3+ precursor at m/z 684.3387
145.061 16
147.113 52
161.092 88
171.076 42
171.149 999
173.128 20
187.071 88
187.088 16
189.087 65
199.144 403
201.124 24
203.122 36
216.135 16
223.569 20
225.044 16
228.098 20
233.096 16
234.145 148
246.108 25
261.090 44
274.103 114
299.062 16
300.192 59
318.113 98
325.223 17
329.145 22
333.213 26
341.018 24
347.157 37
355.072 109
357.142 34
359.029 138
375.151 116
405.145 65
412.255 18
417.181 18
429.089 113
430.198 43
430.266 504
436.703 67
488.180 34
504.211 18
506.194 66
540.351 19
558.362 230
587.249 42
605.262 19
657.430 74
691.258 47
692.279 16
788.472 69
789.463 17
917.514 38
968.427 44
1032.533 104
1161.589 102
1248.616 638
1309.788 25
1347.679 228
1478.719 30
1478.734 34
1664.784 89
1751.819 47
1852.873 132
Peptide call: VVTSGEMVSEDEMVKPVSK
Match probability: 99%
Not ruled out: nothing close
Mods: none
Bond coverage: 16 of 18
Protein's organism: Nitrososphaera viennensis
Observed mass: 2049.994 Da
Explained peaks:
| m/z | ion |
|---|---|
| 145.061 | int(SG) |
| 147.113 | y1 |
| 161.092 | int(TS-28) |
| 171.076 | int(TS-18) |
| 171.149 | a2 |
| 173.128 | int(VT-28) |
| 187.071 | int(GE) |
| 189.087 | int(TS) |
| 199.144 | b2 |
| 201.124 | int(VT) |
| 216.135 | y2-18 |
| 228.098 | int(TSG-18) |
| 233.096 | int(EM-28) |
| 234.145 | y2 |
| 246.108 | int(TSG) |
| 261.090 | int(EM) |
| 274.103 | int(SGE) |
| 300.192 | b3 |
| 318.113 | int(GEM) |
| 325.223 | int(VKP) |
| 333.213 | y3 |
| 375.151 | int(TSGE) |
| 405.145 | int(SGEM) |
| 412.255 | y4-18 |
| 417.181 | int(GEMV) |
| 430.266 | y4 |
| 540.351 | y5-18 |
| 558.362 | y5 |
| 657.430 | y6 |
| 788.472 | y7 |
| 917.514 | y8 |
| 1032.533 | y9 |
| 1161.589 | y10 |
| 1248.616 | y11 |
| 1347.679 | y12 |
| 1478.719 | y13 |
| 1664.784 | y15 |
| 1751.819 | y16 |
| 1852.873 | y17 |

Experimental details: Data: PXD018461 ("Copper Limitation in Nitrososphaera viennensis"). This one is from Nitrososphaera viennensis EN76. Recorded for this sample: strain: EN76; material: cells; treatment: copper limitation (TETA chelator); time: 13 days; extract: TRIzol protein extract. The proteins had been digested by trypsin. Instrument: Q Exactive Plus. Note that fragments of known charge are reported as if singly charged.